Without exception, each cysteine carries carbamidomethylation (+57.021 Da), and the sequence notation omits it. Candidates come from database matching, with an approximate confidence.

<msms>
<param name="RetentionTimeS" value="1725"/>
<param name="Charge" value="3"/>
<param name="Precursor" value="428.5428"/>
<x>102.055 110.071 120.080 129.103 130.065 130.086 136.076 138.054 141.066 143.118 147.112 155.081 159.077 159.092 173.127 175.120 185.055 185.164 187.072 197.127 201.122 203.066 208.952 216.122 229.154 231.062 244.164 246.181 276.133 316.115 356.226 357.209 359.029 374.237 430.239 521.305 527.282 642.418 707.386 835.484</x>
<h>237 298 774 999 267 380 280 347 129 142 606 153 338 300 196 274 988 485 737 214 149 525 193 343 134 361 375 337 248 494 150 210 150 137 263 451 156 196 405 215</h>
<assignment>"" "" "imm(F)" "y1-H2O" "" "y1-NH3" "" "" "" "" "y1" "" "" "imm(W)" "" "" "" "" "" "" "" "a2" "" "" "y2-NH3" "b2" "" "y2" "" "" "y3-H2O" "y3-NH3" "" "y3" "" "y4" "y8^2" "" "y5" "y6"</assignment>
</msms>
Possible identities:
#1 DDSMKWFQVK [60%]
#2 DDAM(ox)KWFQVK [30%]

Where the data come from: The sample comes from Arabidopsis thaliana. The sample: strain: Col-0; material: seedling nuclei; time: 15-day-old seedlings; medium: MS medium with 1% sucrose; extract: nuclear protein extract. The digesting enzyme was trypsin. Acquired on Q Exactive Plus.